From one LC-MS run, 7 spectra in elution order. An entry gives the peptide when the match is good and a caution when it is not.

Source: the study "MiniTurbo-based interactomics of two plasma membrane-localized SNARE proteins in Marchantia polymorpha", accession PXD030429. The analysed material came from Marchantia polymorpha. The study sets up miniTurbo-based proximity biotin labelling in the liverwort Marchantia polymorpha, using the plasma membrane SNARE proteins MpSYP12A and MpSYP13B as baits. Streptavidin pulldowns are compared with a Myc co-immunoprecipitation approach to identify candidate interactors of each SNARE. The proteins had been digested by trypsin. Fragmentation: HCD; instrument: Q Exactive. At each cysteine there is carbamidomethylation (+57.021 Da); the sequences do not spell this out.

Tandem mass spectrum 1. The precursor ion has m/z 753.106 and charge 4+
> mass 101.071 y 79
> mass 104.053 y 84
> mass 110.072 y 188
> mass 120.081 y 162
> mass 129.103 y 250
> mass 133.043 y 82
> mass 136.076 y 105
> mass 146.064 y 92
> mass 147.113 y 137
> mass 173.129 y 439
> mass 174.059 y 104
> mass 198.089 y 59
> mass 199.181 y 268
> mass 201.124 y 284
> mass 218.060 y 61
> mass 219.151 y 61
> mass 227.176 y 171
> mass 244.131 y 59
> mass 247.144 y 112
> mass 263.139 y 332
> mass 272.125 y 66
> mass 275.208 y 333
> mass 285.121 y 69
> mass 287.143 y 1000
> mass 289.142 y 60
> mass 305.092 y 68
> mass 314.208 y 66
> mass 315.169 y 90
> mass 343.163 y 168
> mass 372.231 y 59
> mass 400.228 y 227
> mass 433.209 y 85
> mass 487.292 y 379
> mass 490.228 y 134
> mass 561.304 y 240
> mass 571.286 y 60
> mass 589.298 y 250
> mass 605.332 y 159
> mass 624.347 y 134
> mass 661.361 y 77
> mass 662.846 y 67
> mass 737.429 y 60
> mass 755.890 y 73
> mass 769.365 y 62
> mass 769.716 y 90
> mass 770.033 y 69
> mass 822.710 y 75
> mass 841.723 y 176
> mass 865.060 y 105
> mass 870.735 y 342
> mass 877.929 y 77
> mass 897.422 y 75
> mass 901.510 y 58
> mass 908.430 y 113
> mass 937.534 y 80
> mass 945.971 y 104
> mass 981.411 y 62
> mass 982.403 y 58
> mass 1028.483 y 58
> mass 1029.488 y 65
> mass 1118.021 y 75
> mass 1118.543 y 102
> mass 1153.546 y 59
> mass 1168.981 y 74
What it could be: {"[Acetyl]-MLLSGCASEQHAGDSVDGSQSLLHPDKK": "secure"}
Molecular formula: C124H201N37O46S2 | Calculated monoisotopic mass: 3008.3968 Da | Explained intensity: 67% | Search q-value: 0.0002
Annotated peaks: imm. Q at 101.071; imm. M at 104.053; imm. H at 110.072; y1-H2O at 129.103; imm. C(cam) at 133.043; a1 at 146.064; y1 at 147.113; internal LS-CO at 173.129; b1 at 174.059; internal LL-CO at 199.181; internal LS at 201.124; internal GC at 218.060; internal LL at 227.176; internal DK at 244.131; internal VDG at 272.125; y2 at 275.208; b2 at 287.143; internal SGC at 305.092; internal LLS at 314.208; a3 at 372.231; b3 at 400.228; y4 at 487.292; y11 2+ at 605.332; y5 at 624.347; y12 2+ at 662.846; y6 at 737.429; y14 2+ at 755.890; y22 3+ at 769.365; y23 3+ at 822.710; b24 3+ at 841.723; y25 3+ at 870.735; y26 3+ at 908.430; y8 at 937.534; y18 2+ at 945.971; y21 2+ at 1118.021; y22 2+ at 1153.546

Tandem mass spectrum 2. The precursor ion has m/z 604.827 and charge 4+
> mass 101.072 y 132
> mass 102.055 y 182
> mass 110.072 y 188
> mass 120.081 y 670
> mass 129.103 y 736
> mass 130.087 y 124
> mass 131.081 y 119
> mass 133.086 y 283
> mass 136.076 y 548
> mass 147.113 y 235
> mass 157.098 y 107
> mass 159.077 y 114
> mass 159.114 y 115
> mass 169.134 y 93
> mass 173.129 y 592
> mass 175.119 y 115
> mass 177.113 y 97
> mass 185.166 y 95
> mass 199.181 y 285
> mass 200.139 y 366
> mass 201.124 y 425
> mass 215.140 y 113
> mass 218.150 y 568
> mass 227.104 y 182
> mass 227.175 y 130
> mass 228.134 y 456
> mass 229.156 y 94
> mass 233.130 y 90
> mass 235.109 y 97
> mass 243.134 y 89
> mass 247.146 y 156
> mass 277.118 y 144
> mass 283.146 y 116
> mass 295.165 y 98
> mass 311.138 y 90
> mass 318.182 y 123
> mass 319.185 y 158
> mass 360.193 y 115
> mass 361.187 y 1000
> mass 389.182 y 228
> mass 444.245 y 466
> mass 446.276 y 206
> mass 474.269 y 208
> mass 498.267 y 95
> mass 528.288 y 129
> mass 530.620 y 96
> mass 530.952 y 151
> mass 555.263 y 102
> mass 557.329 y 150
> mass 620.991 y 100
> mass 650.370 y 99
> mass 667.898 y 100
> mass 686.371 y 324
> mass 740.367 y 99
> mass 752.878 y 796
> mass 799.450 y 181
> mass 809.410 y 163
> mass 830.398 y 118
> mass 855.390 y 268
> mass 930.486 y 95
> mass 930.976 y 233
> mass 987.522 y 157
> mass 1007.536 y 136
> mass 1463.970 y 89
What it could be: {"GTVRNPDDLDKVGHLLELPEAK": "secure"}
Molecular formula: C105H174N30O35 | Calculated monoisotopic mass: 2415.2758 Da | Explained intensity: 40% | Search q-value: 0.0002
Annotated peaks: imm. E at 102.055; imm. H at 110.072; y1-H2O at 129.103; y1-NH3 at 130.087; a2 at 131.081; y1 at 147.113; b2 at 159.077; y2-H2O at 200.139; y2-NH3 at 201.124; y2 at 218.150; y4 at 444.245; b5 at 528.288; y5 at 557.329; y6 at 686.371; b7 at 740.367; b14 2+ at 752.878; y7 at 799.450; b15 2+ at 809.410; b8 at 855.390; b17 2+ at 930.486

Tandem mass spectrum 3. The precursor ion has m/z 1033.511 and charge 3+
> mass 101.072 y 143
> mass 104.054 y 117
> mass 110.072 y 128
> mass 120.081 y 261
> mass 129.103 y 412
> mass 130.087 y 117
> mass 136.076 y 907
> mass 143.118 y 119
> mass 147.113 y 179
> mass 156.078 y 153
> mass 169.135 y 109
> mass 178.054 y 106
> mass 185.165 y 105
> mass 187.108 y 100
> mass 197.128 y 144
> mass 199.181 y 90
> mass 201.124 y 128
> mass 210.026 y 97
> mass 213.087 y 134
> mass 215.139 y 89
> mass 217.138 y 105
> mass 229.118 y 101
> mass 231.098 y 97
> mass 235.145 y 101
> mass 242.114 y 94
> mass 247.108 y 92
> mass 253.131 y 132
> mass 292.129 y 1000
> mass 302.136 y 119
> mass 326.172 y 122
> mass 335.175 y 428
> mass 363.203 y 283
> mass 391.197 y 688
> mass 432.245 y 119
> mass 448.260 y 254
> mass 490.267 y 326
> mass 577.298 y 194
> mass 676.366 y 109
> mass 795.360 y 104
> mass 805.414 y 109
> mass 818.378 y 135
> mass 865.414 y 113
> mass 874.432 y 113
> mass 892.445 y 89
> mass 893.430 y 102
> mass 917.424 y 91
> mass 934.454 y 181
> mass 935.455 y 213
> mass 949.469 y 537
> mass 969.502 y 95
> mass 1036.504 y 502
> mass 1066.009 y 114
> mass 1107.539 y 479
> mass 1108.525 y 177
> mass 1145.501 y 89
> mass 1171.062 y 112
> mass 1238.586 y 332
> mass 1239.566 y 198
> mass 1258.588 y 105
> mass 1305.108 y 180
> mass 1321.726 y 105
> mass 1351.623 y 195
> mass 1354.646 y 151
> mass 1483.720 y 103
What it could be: {"GAYVVSDNSSSNKPDLIIMASGSEVEIGMK": "secure"}
Molecular formula: C131H216N34O48S2 | Calculated monoisotopic mass: 3097.4948 Da | Explained intensity: 63% | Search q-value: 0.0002
Annotated peaks: a2 at 101.072; imm. M at 104.054; y1-H2O at 129.103; y1-NH3 at 130.087; imm. Y at 136.076; y1 at 147.113; internal VS at 187.108; internal DL-CO at 201.124; internal PD at 213.087; internal DL at 229.118; b3 at 292.129; internal VSD at 302.136; internal PDL at 326.172; y3 at 335.175; a4 at 363.203; b4 at 391.197; y4 at 448.260; b5 at 490.267; b6 at 577.298; y6 at 676.366; y7 at 805.414; b17 2+ at 874.432; y8 at 892.445; y9 at 949.469; y10 at 1036.504; y11 at 1107.539; y12 at 1238.586

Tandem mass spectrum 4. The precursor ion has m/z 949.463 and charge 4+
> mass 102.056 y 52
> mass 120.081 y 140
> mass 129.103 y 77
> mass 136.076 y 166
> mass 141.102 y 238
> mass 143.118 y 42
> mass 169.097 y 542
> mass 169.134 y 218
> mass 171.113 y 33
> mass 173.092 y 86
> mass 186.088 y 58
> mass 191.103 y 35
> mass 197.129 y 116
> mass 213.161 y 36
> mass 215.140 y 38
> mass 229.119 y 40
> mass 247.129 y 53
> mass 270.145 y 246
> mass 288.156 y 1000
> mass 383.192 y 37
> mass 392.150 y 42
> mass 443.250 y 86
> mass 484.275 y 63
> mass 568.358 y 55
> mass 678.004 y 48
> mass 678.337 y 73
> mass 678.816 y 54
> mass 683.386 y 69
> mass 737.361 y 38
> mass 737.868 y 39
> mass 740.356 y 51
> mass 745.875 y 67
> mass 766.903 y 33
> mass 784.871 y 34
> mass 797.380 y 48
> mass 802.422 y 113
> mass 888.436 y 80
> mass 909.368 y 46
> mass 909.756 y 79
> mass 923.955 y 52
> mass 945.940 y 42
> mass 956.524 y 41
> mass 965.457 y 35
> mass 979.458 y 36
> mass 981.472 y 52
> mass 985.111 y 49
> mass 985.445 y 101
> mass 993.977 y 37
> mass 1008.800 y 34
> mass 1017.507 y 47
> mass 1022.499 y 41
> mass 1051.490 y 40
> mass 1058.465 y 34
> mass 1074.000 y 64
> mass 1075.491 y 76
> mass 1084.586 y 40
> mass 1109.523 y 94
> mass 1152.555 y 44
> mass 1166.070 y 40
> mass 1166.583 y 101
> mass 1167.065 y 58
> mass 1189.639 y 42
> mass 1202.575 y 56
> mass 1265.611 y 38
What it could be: unassigned

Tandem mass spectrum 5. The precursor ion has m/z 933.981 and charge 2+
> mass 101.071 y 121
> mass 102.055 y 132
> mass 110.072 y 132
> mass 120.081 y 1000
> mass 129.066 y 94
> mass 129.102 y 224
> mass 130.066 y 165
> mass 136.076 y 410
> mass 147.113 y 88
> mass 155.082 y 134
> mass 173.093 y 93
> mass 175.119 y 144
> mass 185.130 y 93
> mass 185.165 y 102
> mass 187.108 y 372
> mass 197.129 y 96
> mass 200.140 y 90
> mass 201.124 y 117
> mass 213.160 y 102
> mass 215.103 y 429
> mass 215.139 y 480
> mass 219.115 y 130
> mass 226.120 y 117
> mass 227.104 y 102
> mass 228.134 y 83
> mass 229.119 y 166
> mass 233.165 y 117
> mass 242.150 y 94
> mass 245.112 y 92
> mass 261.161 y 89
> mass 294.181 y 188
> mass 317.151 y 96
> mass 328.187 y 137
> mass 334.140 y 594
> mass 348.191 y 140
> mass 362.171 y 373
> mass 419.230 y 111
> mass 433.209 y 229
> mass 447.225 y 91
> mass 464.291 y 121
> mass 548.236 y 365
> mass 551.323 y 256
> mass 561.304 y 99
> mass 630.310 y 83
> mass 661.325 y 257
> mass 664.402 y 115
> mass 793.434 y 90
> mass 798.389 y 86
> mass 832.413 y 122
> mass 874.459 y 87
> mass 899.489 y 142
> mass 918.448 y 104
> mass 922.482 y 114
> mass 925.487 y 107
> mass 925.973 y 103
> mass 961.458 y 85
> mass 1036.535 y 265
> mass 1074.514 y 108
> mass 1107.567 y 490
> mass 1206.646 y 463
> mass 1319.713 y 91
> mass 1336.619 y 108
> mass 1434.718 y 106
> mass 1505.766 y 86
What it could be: {"DVFADIVANEELSGLFK": "secure"}
Molecular formula: C85H131N19O28 | Calculated monoisotopic mass: 1865.9411 Da | Explained intensity: 65% | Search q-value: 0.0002
Annotated peaks: imm. E at 102.055; imm. F at 120.081; y1-H2O at 129.102; y1 at 147.113; internal IV-CO at 185.165; a2 at 187.108; internal LS at 201.124; internal IV at 213.160; b2 at 215.103; internal FA at 219.115; internal DI at 229.119; internal LF-CO at 233.165; internal LF at 261.161; y2 at 294.181; internal DIV at 328.187; internal FAD at 334.140; b3 at 362.171; b4 at 433.209; internal FADI at 447.225; y4 at 464.291; b5 at 548.236; y5 at 551.323; b6 at 661.325; y6 at 664.402; y7 at 793.434; y8 at 922.482; y9 at 1036.535; b10 at 1074.514; y10 at 1107.567; y11 at 1206.646; y12 at 1319.713; y14 at 1505.766

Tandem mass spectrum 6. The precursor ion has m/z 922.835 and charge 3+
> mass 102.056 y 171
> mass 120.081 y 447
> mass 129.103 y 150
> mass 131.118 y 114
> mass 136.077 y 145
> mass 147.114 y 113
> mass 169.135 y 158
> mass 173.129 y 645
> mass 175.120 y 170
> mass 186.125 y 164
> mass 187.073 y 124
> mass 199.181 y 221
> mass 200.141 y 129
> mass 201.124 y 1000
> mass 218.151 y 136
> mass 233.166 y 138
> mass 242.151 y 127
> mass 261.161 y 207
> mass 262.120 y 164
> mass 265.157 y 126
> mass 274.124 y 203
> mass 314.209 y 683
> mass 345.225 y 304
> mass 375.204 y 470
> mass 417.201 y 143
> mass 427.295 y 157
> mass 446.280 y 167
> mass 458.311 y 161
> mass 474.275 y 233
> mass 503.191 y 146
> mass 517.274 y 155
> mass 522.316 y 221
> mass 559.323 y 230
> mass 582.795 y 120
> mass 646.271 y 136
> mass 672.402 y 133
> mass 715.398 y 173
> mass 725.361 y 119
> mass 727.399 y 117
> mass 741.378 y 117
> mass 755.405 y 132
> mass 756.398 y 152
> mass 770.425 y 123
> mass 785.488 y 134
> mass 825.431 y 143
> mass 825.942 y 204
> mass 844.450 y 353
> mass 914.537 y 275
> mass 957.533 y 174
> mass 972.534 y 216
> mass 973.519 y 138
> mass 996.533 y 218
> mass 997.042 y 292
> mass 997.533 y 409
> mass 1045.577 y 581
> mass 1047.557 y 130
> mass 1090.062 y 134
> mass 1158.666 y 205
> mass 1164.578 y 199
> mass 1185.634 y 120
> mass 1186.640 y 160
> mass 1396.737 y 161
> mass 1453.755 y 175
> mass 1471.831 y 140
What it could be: no peptide assigned

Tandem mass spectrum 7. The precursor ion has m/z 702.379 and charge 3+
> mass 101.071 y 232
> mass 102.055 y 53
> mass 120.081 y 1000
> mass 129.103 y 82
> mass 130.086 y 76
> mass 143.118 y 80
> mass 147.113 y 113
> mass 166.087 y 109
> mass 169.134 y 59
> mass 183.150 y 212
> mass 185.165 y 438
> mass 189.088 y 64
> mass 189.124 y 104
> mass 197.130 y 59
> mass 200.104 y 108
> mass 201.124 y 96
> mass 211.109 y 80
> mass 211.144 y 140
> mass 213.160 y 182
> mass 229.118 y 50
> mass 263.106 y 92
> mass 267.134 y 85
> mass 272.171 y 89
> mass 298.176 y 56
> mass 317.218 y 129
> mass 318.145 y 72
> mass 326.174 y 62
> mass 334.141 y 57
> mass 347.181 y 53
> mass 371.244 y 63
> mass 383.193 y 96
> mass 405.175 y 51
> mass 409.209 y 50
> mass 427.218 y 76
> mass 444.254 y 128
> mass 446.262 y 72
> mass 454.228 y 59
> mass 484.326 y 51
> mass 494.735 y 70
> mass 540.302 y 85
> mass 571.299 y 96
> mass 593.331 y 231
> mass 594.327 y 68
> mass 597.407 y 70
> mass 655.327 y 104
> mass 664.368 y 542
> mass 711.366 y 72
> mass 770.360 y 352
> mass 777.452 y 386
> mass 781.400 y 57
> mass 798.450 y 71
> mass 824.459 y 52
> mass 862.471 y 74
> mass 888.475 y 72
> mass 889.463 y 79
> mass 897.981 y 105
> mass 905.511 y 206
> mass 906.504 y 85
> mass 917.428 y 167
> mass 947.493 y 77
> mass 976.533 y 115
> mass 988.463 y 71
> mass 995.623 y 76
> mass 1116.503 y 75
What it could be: {"LVPISELDDFAQLAFEGIK": "secure"}
Molecular formula: C98H153N21O30 | Calculated monoisotopic mass: 2104.1092 Da | Explained intensity: 65% | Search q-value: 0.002
Annotated peaks: imm. Q at 101.071; imm. E at 102.055; imm. F at 120.081; y1-H2O at 129.103; y1-NH3 at 130.086; y1 at 147.113; internal VP-CO at 169.134; internal PI-CO at 183.150; a2 at 185.165; internal VP at 197.130; internal AQ at 200.104; internal IS at 201.124; internal PI at 211.144; b2 at 213.160; internal LD at 229.118; internal DF at 263.106; internal PIS at 298.176; y3 at 317.218; internal DFA at 334.141; internal AFEG at 405.175; internal PISE at 427.218; y8-H2O 2+ at 444.254; y4 at 446.262; internal PISEL at 540.302; y5 at 593.331; internal PISELD at 655.327; y6 at 664.368; y7 at 777.452; y8-NH3 at 888.475; y16-H2O 2+ at 889.463; y8 at 905.511